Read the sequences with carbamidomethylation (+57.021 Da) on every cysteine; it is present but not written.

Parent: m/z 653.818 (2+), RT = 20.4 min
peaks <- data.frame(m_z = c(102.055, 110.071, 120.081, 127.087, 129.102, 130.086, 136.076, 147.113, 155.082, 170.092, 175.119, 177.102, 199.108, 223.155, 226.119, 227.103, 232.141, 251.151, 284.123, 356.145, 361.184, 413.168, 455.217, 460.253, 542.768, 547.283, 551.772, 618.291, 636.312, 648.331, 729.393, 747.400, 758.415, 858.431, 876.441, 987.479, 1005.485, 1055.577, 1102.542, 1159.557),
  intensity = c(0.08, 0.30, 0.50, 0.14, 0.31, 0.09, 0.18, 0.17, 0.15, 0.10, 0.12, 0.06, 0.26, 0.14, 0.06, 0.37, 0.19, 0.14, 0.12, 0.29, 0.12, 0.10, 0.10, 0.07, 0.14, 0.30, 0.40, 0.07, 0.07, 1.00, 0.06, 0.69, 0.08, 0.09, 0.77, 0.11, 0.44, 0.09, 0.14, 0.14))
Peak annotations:
* 102.055 = Imm-E
* 120.081 = Imm-F
* 127.087 = int GP-28
* 155.082 = int GP
* 175.119 = y1
* 177.102 = a2
* 199.108 = int PE-28
* 227.103 = int PE
* 232.141 = y2
* 284.123 = int GPE
* 356.145 = int PEE
* 361.184 = y3
* 413.168 = int GPEE
* 455.217 = int PEEV
* 460.253 = y4
* 542.768 = y10-18^2
* 547.283 = y5
* 551.772 = y10^2
* 648.331 = y6
* 729.393 = y7-18
* 747.400 = y7
* 858.431 = y8-18
* 876.441 = y8
* 987.479 = y9-18
* 1005.485 = y9
* 1102.542 = y10
* 1159.557 = y11
Proposed sequence: FGPEEVTSVEGR - 99%
Molecular formula: C56H87N15O21
Share of listed intensity explained: 79%
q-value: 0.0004
Cleavage: one end was not made by the enzyme
Order taken from the database: none

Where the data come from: enzyme=trypsin. The instrument used was Orbitrap Exploris 480.